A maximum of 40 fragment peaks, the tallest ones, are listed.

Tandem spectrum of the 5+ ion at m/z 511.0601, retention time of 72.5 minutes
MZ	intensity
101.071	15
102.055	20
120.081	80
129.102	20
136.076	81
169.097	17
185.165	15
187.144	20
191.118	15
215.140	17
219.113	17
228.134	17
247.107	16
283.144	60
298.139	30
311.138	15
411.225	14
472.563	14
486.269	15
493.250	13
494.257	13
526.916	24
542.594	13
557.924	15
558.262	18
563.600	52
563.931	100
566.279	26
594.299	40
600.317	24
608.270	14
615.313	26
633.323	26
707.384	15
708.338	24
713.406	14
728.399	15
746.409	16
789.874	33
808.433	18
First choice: FATLAELVQYYM[Oxidation]EHHGQLKEK
Confidence: good
Close rivals: nothing close
Mods: oxidation on M12 | Formula: C116H175N29O34S | Backbone bonds with an ion: 5 of 20 | Protein match: Tyrosine-protein phosphatase non-receptor type 11 (PTPN11, Q06124)
Peak identities:
136.076 immonium Y
120.081 immonium F
789.874 y12^2
633.323 b6
615.313 b6-H2O
708.338 y11^2
526.916 y12^3
129.102 y1-H2O
102.055 immonium E
219.113 b2
746.409 b7
728.399 b7-H2O
191.118 a2
486.269 b5-H2O
101.071 immonium Q
472.563 y11^3

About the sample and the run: Origin (species): Homo sapiens. Sample details: strain: Jurkat; extract: K-GG peptide immunoprecipitation; method: SILAC triple labelling (light/medium/heavy), basic reversed-phase fractionation; fraction: basic reversed-phase fraction 4. The protein sample was treated with trypsin for digestion. The technique used to fragment the peptides was HCD.